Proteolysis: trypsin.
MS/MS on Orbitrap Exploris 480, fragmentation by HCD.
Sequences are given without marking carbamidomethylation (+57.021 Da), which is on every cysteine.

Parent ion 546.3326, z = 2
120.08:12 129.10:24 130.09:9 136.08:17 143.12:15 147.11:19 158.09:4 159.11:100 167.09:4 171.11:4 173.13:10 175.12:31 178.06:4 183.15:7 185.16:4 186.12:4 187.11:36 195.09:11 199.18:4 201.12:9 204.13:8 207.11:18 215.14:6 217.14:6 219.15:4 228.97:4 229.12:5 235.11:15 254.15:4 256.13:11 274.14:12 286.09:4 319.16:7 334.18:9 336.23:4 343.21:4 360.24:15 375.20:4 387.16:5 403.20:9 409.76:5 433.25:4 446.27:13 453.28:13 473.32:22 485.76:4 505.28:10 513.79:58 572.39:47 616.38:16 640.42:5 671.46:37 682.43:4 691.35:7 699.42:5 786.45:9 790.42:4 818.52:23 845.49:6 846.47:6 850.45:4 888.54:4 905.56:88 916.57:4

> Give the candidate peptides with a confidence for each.
SVSFVVLGKR - very high, 99%

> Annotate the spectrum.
{"175.12": "y1", "360.24": "y3", "473.32": "y4", "572.39": "y5", "671.46": "y6", "336.23": "y6^2+", "818.52": "y7", "409.76": "y7^2+", "905.56": "y8", "453.28": "y8^2+", "187.11": "b2", "274.14": "b3", "158.09": "y1-NH3", "343.21": "y3-NH3", "256.13": "b3-H2O", "403.20": "b4-H2O", "159.11": "a2", "143.12": "int. LG-CO", "171.11": "int. LG", "186.12": "int. GK", "207.11": "int. SF-CO", "235.11": "int. SF", "334.18": "int. VSF", "120.08": "imm F"}

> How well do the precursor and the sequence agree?
Using the theoretical m/z of 546.3322, one obtains an error of +0.7 ppm.

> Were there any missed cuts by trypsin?
1, C-terminal to K9.